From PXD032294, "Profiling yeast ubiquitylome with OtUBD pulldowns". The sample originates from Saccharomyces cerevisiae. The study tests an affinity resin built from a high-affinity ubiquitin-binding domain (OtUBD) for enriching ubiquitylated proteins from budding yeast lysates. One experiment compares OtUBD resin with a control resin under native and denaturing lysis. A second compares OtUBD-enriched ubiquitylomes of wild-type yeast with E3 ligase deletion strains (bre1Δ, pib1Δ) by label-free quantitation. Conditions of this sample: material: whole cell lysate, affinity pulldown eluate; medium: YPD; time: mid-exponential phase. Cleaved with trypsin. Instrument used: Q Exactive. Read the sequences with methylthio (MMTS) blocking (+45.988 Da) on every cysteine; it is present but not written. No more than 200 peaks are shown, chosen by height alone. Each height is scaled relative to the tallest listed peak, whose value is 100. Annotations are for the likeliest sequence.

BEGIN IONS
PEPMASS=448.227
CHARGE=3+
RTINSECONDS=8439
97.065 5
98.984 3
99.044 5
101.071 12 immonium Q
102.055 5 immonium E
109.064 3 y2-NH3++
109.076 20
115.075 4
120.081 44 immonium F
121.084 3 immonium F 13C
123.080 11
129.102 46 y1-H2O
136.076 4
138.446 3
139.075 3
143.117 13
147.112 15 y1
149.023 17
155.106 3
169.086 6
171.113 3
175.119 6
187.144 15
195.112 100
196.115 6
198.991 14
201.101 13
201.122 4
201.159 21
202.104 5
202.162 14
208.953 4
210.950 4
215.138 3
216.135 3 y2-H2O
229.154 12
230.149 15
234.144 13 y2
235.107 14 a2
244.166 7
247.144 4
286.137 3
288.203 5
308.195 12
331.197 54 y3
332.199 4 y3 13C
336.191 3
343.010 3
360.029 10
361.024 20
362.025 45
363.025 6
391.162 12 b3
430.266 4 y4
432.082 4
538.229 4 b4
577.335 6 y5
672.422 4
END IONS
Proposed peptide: DFQFEVFVPSK - 0.99
Formula: C65H91N13O18 | Calculated mass: 1341.6605 Da | Matched intensity: 34% | Bond coverage: 7 of 10 | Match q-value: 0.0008 | Protein: Arrestin-related trafficking adapter 6 (ALY1, P36117) | Residues: 456-466 | Protein's organism: Saccharomyces cerevisiae